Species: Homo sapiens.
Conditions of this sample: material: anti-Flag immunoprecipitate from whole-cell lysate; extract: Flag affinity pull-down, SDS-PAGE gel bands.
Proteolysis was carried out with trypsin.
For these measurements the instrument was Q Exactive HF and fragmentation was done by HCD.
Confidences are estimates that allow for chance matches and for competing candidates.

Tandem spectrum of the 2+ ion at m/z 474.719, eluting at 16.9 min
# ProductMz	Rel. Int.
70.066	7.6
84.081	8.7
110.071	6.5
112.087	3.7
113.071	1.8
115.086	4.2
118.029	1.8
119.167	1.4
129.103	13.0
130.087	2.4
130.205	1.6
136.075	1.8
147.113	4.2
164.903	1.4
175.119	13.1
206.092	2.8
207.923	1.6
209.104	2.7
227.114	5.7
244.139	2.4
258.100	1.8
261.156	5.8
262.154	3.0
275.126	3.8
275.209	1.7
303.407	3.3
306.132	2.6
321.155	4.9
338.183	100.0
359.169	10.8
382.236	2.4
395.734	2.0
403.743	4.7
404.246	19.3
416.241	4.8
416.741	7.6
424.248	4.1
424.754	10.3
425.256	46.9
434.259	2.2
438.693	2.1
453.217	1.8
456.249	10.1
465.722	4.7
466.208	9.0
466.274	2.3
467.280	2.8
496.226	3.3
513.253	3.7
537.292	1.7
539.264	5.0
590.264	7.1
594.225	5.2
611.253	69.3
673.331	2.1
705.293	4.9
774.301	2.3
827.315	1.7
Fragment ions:
y1 +R: 175.12
y2 +Y: 338.18
y3 +D: 453.22
y4 +H: 590.26
y5 +D: 705.29
b2 +SR: 244.14
b3 +D: 359.17
b4 +H: 496.23
b5 +D: 611.25
b5++: 306.13
y2-NH3: 321.16
b2-NH3: 227.11
b5-NH3: 594.23
p-H2O++: 465.72
p-NH3++: 466.21
imm H: 110.07
imm R-NH3: 112.09
imm Y: 136.08
Rank 1: SRDHDYR - secure
Elemental formula: C38H57N15O14 | Matched intensity: 55% | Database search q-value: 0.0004 | Protein: RNA-binding protein 10 (RBM10, P98175) | Residues: 31-37 | Precursor neutral mass: 947.423 Da | Order not shown by the fragments: S1-R2